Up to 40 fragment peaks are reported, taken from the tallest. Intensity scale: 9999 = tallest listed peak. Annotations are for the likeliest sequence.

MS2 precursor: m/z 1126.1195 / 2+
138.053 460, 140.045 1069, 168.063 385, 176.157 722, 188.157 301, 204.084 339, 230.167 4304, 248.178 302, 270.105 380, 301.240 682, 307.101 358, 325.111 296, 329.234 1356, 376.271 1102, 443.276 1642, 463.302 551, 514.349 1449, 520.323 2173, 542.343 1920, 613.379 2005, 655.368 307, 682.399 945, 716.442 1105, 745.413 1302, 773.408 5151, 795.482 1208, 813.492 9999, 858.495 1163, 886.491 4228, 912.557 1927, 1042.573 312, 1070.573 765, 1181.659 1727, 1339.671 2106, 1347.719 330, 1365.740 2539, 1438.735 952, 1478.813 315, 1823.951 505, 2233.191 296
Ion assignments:
230.167 whole tag
270.105 internal PGD
301.240 a1+
329.234 b1+
376.271 y1+
443.276 b2+
463.302 y2+
514.349 a3+
520.323 y3+
542.343 b3+
613.379 b4+
716.442 y5+
745.413 a5+
773.408 b5+
795.482 y6-H2O+
813.492 y6+
858.495 a6+
886.491 b6+
912.557 y7+
1042.573 a8+
1070.573 b8+
1181.659 y10+
1339.671 b11+
1347.719 y12-H2O+
1365.740 y12+
1438.735 b12+
1478.813 y13+
Peptide matches:
- (tmt)-VNVAC(cam)LPSPGDVPPVGSK(tmt) (99%)
Modified residues: a TMT 6/10/11-plex tag on the N-terminus, carbamidomethylation on C5 and a TMT 6/10/11-plex tag on K18 | Molecular formula: C94[13C]8H169N23[15N]2O29S | Precursor mass error: -9.0 ppm | Share of listed intensity explained: 89% | Cleavages seen: 13 of 17 | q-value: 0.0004 | Taxon: Nematostella vectensis | Precursor neutral mass: 2250.224 Da

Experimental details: Material from Nematostella vectensis was analysed. The sample: material: decellularized mesoglea (extracellular matrix). The peptides come from proteins digested with trypsin. Acquisition was done on Q Exactive.